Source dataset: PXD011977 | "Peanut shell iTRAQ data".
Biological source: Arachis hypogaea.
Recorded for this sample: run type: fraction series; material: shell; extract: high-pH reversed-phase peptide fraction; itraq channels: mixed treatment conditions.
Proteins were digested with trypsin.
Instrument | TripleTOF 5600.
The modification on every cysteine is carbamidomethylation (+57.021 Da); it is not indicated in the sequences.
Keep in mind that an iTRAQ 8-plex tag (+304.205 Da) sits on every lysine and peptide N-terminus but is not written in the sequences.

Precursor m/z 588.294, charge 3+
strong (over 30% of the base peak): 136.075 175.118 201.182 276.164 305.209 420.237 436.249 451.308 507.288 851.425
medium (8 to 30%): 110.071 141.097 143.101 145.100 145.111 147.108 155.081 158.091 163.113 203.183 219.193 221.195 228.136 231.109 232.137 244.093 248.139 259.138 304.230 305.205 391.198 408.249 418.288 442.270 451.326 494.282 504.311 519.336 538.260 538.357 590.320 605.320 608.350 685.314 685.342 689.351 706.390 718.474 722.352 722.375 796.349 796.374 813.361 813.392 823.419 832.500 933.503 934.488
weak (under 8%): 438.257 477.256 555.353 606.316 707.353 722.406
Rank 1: MATNEVQFFDTR
Match confidence: high, 99%
Alternatives: -
Molecular formula: C70[13C]7H119N20[15N]O24S
Calculated monoisotopic mass: 1761.8663 Da
Order not fixed by the main ion series: T3-N4
Labelled peaks: y2 276.164; b1 436.249; b5 851.425; b2 507.288; cleaved tag 305.209; y1 175.118; y6 813.392; b4 722.375; b3-18 590.320; y5 685.342; y4 538.260; y2-17 259.138; y1-17 158.091; y6-17 796.374; y3 391.198